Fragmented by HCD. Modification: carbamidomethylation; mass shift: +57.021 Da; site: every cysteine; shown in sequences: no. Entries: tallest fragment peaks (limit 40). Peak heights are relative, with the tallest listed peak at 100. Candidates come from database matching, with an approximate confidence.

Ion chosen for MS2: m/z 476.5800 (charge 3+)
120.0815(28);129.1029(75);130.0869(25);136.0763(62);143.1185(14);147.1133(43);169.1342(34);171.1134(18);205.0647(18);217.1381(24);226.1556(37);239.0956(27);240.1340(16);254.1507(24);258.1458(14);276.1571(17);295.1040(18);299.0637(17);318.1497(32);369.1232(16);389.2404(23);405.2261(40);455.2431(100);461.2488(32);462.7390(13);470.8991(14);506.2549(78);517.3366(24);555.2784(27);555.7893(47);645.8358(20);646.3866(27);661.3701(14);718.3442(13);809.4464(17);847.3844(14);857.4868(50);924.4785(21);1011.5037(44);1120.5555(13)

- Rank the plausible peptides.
  M[+15.9949]GIVSDYEKIRT
Estimated confidence: confident

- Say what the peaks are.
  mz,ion
136.0763,Y immonium
205.0647,b2
318.1497,b3
405.2261,y6++
455.2431,parent-CH4SO+++
462.7390,y7++
470.8991,parent-NH3+++
506.2549,y8++
517.3366,y4
555.7893,y9++
646.3866,y5
809.4464,y6
924.4785,y7
1011.5037,y8

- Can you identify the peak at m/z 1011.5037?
  m/z 1011.5037 corresponds to y8, i.e. the last 8 residues (SDYEKIRT), charge 1+.